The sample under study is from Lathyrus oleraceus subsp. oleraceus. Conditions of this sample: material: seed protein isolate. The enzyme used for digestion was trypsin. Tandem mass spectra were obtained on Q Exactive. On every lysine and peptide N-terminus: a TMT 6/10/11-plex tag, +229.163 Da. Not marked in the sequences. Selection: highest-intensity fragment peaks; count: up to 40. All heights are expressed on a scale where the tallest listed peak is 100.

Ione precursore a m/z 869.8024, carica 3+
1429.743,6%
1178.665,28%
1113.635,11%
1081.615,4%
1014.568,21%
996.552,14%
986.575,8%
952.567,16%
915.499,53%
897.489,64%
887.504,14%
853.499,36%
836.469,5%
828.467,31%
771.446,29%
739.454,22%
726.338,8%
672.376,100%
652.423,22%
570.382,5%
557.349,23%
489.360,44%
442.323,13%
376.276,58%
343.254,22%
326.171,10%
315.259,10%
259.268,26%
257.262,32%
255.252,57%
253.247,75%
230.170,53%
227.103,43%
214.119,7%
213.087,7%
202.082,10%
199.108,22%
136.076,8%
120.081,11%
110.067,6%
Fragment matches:
376.276,y1
489.360,y2
652.423,y3
739.454,y4
853.499,y5
952.567,y6
1081.615,y7
1178.665,y8
343.254,b1
442.323,b2
557.349,b3
672.376,b4
771.446,b5
828.467,b6
915.499,b7
1014.568,b8
1113.635,b9
1429.743,b12
836.469,y5-17
897.489,b7-18
996.552,b8-18
315.259,a1
887.504,a7
986.575,a8
199.108,int. PE-28
202.082,int. NS
213.087,int. DP
214.119,int. VN
227.103,int. PE
326.171,int. PEV
136.076,Imm-Y
230.170,intact tag
Call: LVDDVGSVVNSDPEVNSYLK, probability 0.99
Molecular formula: C109[13C]8H189N25[15N]2O39
Monoisotopic mass: 2606.3845 Da
Error: +0.3 ppm
Bonds covered: 17 of 19
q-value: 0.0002
Protein: Alpha-1,4 glucan phosphorylase (KIW84_054599, A0A9D4WW19)
Residues: 630-649
Measured neutral mass: 2606.385 Da